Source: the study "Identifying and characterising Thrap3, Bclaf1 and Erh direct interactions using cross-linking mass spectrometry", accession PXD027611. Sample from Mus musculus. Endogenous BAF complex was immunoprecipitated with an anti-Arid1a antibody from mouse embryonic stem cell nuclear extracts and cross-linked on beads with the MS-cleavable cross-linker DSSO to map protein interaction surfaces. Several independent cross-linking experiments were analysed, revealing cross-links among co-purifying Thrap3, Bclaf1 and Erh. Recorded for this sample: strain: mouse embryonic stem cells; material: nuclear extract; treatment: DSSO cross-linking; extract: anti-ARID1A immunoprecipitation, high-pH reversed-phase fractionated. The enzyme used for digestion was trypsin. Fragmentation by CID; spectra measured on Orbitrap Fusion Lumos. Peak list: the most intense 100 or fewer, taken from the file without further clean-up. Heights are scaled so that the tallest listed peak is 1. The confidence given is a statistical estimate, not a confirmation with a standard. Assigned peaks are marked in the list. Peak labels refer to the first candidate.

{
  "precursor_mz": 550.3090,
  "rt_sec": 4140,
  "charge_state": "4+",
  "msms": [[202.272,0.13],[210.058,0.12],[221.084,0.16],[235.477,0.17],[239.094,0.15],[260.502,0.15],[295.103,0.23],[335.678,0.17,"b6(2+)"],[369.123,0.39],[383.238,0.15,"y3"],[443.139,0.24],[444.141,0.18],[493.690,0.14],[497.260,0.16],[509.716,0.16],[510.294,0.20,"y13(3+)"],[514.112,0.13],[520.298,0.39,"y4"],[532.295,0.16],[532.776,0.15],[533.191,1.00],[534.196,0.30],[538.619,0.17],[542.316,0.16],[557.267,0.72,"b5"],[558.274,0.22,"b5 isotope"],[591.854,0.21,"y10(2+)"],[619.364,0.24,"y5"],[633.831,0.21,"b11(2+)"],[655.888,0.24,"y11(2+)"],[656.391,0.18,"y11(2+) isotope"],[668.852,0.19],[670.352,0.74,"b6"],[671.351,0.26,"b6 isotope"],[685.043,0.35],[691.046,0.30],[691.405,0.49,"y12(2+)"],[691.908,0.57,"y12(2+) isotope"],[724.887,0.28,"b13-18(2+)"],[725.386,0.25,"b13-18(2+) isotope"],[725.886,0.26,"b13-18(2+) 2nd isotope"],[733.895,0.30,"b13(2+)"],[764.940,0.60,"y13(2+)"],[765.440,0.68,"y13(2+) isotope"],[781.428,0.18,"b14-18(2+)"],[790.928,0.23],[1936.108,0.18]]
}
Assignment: RSPSELFAQHIVTIVHHVK
Certainty: confident
Alternatives: none close
Mods: none
Molecular formula: C100H160N30O26
Share of listed intensity explained: 57%
Cleavages seen: 10 of 18
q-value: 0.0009
Protein match: Thyroid hormone receptor-associated protein 3 (Thrap3, Q569Z6)
Position in protein: 618-636
Taxon: Mus musculus
Order not fixed by the main ion series: R1-E5, H10-I11, V12-T13, H17-K19